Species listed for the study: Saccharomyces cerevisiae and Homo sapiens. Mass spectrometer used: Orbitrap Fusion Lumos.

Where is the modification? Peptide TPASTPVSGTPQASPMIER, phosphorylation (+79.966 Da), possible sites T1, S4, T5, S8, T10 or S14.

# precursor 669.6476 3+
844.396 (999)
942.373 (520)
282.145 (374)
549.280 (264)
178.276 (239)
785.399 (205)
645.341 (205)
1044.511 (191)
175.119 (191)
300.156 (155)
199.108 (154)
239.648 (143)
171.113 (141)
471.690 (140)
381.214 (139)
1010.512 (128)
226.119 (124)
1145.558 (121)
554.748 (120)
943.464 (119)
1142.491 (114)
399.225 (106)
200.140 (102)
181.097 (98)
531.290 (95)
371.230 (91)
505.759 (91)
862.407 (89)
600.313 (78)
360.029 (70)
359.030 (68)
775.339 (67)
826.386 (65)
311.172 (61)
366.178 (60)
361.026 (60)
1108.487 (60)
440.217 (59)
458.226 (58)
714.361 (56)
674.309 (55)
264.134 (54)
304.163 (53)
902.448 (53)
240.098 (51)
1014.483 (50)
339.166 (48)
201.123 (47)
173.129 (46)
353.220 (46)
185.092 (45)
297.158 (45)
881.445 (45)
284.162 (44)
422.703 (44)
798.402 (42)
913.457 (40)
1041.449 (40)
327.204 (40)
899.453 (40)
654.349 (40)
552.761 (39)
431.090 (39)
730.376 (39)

It sits on S14: TPASTPVSGTPQAS[Phospho]PMIER. S14 accounts for y9²⁺ at 554.748, b10 at 899.453 and y9 at 1108.487, which T10 cannot do. When tested against y9²⁺ at 554.748, b9 at 798.402 and y9 at 1108.487, the placement at S14 holds and the placement at S8 does not. Fits S14, not T5: b5 at 458.226, y9²⁺ at 554.748 and y9 at 1108.487.

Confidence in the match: secure
Peak annotations: 171.11 is a2, 175.12 is y1, 181.10 is b2-H2O, 199.11 is b2, 284.16 is internal-PVS, 297.16 is internal-PQA, 304.16 is y2, 339.17 is b4-H2O, 440.22 is b5-H2O, 458.23 is b5, 505.76 is y9-H3PO4²⁺, 554.75 is y9²⁺, 645.34 is y5, 654.35 is b7, 714.36 is y6-H3PO4, 785.40 is y7-H3PO4, 798.40 is b9, 881.45 is b10-H2O, 899.45 is b10, 913.46 is y8-H3PO4, 1010.51 is y9-H3PO4, 1108.49 is y9